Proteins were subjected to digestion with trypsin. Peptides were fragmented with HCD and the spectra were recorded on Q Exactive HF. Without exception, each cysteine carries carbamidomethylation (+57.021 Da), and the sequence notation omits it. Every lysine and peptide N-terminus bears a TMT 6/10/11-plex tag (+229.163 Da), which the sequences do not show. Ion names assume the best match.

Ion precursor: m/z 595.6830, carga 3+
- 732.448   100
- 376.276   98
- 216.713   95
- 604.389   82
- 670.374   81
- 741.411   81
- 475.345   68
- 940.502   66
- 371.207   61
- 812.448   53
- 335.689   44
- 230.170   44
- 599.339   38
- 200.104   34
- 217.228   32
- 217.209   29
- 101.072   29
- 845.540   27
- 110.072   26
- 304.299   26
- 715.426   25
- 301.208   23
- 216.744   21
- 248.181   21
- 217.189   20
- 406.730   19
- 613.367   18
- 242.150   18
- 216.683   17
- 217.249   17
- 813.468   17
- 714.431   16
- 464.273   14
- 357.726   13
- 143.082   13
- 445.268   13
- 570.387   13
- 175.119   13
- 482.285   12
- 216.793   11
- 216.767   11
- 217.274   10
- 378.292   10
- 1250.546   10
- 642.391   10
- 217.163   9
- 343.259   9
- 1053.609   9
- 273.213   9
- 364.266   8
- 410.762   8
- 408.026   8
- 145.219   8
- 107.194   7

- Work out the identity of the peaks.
  376.276  y_1
475.345  y_2
604.389  y_3
732.448  y_4
301.208  b_1
599.339  b_5
670.374  b_6
741.411  b_7
812.448  b_8
940.502  b_9
714.431  y_4-H2O
715.426  y_4-NH3
357.726  y_4-H2O++
273.213  a_1
143.082  int. AA
200.104  int. AQ
242.150  int. QI
101.072  imm(Q)
230.170  tag ion

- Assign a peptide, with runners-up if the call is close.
  ASGPGAAAQIQEVK (confidence 0.99)